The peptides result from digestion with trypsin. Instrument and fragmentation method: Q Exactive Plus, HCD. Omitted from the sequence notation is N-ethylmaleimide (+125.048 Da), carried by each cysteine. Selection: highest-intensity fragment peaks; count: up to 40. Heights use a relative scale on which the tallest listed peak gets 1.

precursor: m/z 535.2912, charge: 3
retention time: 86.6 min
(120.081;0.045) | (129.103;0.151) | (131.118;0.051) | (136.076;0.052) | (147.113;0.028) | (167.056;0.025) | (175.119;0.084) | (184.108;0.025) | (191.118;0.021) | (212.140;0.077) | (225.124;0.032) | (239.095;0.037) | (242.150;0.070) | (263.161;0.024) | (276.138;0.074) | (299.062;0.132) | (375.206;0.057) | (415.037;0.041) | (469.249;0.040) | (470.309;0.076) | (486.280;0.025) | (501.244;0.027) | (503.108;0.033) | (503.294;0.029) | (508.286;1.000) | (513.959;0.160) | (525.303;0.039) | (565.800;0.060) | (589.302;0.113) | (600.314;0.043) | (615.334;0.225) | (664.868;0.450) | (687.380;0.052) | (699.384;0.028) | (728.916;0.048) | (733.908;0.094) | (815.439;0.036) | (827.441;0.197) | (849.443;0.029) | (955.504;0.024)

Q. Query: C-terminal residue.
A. R = arginine.

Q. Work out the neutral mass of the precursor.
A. 1602.852 Da, calculated as (m/z − 1.00728) × 3.

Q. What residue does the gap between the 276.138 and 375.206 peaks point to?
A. The difference is 99.068, which corresponds to valine (V), residue mass 99.068.

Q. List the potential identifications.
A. M[Oxidation]KVVDLRNELQSR, near certain

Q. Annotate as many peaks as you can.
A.
ion	m/z
y1	175.119
y4	503.294
y8^2	508.286
y9^2	565.800
y10^2	615.334
y11^2	664.868
y12^2	728.916
y12^3	486.280
b2	276.138
b3	375.206
b5	589.302
b2-CH4SO	212.140
b5-CH4SO	525.303
b8-NH3	955.504
precursor-CH4SO^3	513.959
internal LQ	242.150